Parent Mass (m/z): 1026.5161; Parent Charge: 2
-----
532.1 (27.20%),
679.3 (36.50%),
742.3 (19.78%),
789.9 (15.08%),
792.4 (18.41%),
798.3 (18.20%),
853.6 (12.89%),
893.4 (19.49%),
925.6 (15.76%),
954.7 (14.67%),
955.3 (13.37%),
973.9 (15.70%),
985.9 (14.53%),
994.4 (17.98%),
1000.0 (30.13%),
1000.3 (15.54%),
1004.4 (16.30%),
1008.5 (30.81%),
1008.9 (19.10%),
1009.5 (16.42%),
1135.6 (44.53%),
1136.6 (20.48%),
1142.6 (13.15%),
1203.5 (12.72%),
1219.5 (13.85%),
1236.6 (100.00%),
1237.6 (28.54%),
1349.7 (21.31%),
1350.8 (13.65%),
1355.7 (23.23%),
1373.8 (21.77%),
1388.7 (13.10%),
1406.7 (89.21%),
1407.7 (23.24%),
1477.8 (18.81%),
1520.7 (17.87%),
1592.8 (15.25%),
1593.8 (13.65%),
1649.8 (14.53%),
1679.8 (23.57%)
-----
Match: TTAVSDAGLTNQTLFEVER, 0.99
Precursor error: +0.3 ppm
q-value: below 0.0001
Observed mass: 2051.018 Da
What each peak is:
532.1,y4
679.3,y5
792.4,y6
893.4,y7
925.6,y17++
1004.4,y8-NH3
1135.6,y9
1136.6,y9 isotope
1219.5,y10-NH3
1236.6,y10
1237.6,y10 isotope
1349.7,y11
1350.8,y11 isotope
1355.7,b14-H2O
1373.8,b14
1388.7,y12-H2O
1406.7,y12
1407.7,y12 isotope
1477.8,y13
1520.7,b15
1592.8,y14
1593.8,y14 isotope
1649.8,b16
1679.8,y15

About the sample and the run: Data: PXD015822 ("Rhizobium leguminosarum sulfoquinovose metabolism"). The sample originates from Rhizobium cf. leguminosarum. The study examines how Rhizobium leguminosarum metabolises sulfoquinovose by comparing whole-cell proteomes of cultures grown with and without sulfoquinovose. Five biological replicates per growth condition were analysed by label-free quantification. The sample: material: whole cell lysate; treatment: sulfoquinovose. Peptides were produced with trypsin as the protease. Run on LTQ Orbitrap Elite, fragmented with CID. Fragment tolerance: 0.5 m/z.